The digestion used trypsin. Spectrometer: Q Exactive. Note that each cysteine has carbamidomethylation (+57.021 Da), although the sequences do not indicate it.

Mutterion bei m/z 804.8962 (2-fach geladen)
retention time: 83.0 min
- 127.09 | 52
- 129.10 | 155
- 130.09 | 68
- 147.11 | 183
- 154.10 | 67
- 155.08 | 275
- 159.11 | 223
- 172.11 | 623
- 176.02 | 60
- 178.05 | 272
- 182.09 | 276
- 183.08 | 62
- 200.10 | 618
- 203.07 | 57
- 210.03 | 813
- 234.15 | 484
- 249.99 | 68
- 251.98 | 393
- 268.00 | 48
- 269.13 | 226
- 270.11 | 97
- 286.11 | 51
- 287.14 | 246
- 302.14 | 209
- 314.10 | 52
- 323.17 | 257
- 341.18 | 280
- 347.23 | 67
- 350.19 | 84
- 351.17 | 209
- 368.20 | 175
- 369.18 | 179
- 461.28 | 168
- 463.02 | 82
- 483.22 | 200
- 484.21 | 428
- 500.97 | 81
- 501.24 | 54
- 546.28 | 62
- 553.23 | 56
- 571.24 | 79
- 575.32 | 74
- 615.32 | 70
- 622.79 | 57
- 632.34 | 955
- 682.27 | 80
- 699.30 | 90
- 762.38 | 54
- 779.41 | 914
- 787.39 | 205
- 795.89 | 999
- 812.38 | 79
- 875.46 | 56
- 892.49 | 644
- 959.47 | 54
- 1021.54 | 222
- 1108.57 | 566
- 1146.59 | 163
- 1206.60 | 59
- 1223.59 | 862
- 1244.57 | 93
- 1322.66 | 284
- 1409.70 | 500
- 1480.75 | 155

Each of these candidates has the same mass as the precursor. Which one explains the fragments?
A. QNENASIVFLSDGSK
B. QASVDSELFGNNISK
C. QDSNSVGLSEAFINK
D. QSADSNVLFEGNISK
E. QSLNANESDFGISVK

QASVDSELFGNNISK (B). Matches among the b and y ions: 3 for A, 17 for B, 2 for C, 7 for D and 2 for E.

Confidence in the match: 99%
Assigned peaks:
ion	m/z
y1	147.11
y2	234.15
y3	347.23
y4	461.28
y5	575.32
y6	632.34
y7	779.41
y8	892.49
y9	1021.54
y10	1108.57
y11	1223.59
y12	1322.66
y13	1409.70
y14	1480.75
b2	200.10
b3	287.14
b5	501.24
y1-H2O	129.10
y1-NH3	130.09
y6-NH3	615.32
y7-NH3	762.38
y8-NH3	875.46
y10-NH3++	546.28
b2-H2O	182.09
b2-NH3	183.08
b3-H2O	269.13
b3-NH3	270.11
b4-H2O	368.20
b4-NH3	369.18
b5-H2O	483.22
b5-NH3	484.21
b6-NH3	571.24
b7-H2O	699.30
b8-H2O	812.38
b12-H2O	1244.57
a2	172.11
precursor-H2O++	795.89
internal-DS	203.07
internal-GNN	286.11
internal-SVD	302.14